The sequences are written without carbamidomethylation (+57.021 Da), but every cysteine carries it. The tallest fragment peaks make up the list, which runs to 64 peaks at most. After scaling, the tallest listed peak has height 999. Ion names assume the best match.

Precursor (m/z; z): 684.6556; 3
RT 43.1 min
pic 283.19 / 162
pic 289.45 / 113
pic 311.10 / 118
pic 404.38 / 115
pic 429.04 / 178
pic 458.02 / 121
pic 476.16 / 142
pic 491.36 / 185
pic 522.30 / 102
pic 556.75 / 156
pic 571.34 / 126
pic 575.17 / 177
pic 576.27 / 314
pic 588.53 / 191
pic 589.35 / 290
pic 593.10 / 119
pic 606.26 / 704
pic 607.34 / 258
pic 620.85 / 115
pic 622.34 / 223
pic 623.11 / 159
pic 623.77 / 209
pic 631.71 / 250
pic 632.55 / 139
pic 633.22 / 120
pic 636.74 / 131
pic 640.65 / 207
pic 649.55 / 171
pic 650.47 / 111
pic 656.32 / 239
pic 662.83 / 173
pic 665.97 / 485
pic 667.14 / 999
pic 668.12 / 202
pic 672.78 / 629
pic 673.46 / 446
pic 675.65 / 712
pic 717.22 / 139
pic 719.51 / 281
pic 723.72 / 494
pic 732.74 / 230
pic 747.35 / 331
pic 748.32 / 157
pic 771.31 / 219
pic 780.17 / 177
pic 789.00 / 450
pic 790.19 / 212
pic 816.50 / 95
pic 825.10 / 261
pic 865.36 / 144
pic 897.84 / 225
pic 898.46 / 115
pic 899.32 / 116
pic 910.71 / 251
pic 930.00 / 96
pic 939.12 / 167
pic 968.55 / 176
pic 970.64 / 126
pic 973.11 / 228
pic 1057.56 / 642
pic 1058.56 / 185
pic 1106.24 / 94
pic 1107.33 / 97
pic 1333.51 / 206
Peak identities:
- y3, 404.38
- y4, 491.36
- y5, 606.26
- y6, 719.51
- y11(2+), 575.17
- y14(2+), 732.74
- y15(2+), 789.00
- y17(2+), 897.84
- b5, 476.16
- b6, 589.35
- b14, 1333.51
- b14(2+), 667.14
- b15(2+), 723.72
- b17(2+), 825.10
- b6-18, 571.34
- y5+i, 607.34
Best hit: ASVSMITVDGETAALDSDNR (prob. 0.99)
Mods: none; Mass error: -1.3 ppm; Bonds covered: 8 of 19; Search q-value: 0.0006; Neutral mass: 2050.945 Da; Order taken from the database: A1-V3, S4-M5, T7-D9, G10-A14, D18-R20

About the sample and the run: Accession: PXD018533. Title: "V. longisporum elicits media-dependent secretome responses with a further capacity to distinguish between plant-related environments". Taxon: Verticillium longisporum. Sample conditions: strain: Vl43; material: culture supernatant (exoproteome); medium: simulated xylem medium; time: 4 days in test medium after 4 days pre-culture. Digest: trypsin. Instrument = LTQ Orbitrap Velos; fragmentation = CID. Fragment masses are of low resolution, good to about 0.5 m/z.